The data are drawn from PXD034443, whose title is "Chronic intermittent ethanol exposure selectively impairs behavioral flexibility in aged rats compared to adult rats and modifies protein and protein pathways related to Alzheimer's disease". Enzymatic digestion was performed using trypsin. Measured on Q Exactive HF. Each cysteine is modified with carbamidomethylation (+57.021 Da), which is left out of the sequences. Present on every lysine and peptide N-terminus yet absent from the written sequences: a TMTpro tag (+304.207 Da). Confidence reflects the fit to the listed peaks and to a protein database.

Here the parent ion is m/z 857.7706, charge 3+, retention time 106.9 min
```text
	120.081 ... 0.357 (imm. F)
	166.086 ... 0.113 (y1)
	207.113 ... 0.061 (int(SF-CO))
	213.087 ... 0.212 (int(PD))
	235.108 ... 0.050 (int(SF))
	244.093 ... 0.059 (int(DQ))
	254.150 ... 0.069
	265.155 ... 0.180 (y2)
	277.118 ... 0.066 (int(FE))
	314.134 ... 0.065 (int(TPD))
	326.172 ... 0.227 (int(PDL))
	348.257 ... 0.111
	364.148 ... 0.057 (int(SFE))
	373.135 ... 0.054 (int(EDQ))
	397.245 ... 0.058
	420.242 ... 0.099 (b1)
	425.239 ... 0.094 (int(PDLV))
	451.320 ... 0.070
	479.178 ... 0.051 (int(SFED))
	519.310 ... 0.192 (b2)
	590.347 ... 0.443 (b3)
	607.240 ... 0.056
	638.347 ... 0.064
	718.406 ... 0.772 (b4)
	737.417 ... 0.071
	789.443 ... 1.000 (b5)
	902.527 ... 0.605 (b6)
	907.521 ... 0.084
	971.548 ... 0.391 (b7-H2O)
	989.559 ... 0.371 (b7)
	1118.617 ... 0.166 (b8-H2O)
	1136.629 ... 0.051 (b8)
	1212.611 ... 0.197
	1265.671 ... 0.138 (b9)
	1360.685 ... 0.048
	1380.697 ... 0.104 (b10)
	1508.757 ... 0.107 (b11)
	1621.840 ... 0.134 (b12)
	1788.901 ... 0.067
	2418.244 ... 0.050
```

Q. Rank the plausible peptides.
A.
1. DVAQALSFEDQICTPDLVVF	0.99

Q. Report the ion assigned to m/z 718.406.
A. m/z 718.406: b4, the first 4 residues (DVAQ), charge 1+.

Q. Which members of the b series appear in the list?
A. b1, b2, b3, b4, b5, b6, b7, b8, b9, b10, b11 and b12.

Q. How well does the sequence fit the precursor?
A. By calculation the m/z is 857.7706, which means an error of 0.0 ppm.